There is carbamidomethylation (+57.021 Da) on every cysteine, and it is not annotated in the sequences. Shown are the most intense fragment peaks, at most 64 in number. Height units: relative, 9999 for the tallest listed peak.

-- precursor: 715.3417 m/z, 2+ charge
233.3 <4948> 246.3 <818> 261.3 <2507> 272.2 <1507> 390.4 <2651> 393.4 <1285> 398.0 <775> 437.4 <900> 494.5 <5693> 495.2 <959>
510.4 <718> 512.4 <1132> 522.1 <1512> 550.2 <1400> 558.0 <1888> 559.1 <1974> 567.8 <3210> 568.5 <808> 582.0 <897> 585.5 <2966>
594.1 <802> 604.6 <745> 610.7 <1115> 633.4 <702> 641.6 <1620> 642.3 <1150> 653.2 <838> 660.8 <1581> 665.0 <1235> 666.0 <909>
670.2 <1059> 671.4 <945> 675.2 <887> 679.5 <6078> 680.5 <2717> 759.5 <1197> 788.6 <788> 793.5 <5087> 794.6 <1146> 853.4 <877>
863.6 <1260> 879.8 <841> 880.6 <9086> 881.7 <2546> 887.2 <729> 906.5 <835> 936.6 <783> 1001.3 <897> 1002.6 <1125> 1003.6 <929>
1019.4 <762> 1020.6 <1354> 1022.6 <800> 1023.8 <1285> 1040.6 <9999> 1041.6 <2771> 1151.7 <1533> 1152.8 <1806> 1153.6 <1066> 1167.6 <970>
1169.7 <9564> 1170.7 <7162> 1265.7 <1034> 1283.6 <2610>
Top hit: FLECSNGQTFVK
Confidence: confident
Elemental formula: C63H96N16O20S | Monoisotopic mass: 1428.6708 Da | Error: -1.3 ppm | Explained intensity: 66% | Protein: Tequila, isoform G (teq, Q9VSU2) | Location: 625-636 | Species: Drosophila melanogaster | Precursor neutral mass: 1428.669 Da
Assignments: 233.3 (a2), 246.3 (y2), 261.3 (b2), 390.4 (b3), 393.4 (y3), 494.5 (y4), 585.5 (y10++), 604.6 (y5-H2O), 679.5 (y6), 680.5 (y6 iso1), 793.5 (y7), 794.6 (y7 iso1), 863.6 (y8-NH3), 880.6 (y8), 881.7 (y8 iso1), 936.6 (b8), 1019.4 (b9-H2O), 1020.6 (b9-NH3), 1022.6 (y9-H2O), 1040.6 (y9), 1041.6 (y9 iso1), 1167.6 (b10-NH3), 1169.7 (y10), 1170.7 (y10 iso1), 1265.7 (y11-NH3 or b11-H2O), 1283.6 (b11)

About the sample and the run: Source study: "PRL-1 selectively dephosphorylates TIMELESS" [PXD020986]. Sample organism: Drosophila melanogaster. tagged TIM or PER with kinases, plus PRL-1 or PRL-1 dsRNA. Conditions of this sample: strain: S2; material: cells, immunoprecipitated gel band. Protease for the digest: trypsin. Spectra from LTQ Orbitrap Elite, fragmentation method CID. Fragment masses are of low resolution, good to about 0.5 m/z.